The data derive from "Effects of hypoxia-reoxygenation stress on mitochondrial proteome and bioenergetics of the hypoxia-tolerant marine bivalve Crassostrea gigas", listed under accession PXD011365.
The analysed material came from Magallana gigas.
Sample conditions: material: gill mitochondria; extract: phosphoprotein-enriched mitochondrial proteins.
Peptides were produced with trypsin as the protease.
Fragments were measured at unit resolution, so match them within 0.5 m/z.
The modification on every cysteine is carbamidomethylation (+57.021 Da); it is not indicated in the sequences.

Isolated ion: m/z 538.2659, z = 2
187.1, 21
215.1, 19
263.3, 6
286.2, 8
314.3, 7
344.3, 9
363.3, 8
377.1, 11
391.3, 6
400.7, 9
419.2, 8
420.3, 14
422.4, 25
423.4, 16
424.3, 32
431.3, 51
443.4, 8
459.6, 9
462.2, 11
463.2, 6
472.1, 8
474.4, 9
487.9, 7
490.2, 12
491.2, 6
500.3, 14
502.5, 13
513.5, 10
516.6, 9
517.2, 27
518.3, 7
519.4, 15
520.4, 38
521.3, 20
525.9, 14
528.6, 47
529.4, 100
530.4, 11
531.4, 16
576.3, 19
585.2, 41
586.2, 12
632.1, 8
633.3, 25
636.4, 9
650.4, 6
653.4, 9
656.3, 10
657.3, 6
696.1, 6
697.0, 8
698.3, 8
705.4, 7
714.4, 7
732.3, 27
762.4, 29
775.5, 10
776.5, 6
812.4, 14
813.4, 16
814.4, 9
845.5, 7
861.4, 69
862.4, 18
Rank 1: TLEVDVEDR (confidence 85%) / DVVGEGVMNR (confidence 10%)
More than one sequence is compatible with the scan.
PTMs: none; Molecular formula: C44H74N12O19; Precursor mass error: -1.9 ppm; Cleavages seen: 5 of 8
Assigned peaks (first sequence): 529.4 -> precursor-H2O^2, 861.4 -> y7, 431.3 -> y7^2, 732.3 -> y6, 633.3 -> y5, 187.1 -> a2, 215.1 -> b2, 862.4 -> y7 M+1, 500.3 -> y4-H2O, 344.3 -> b3, 443.4 -> b4, 419.2 -> y3, 714.4 -> y6-H2O, 487.9 -> y8^2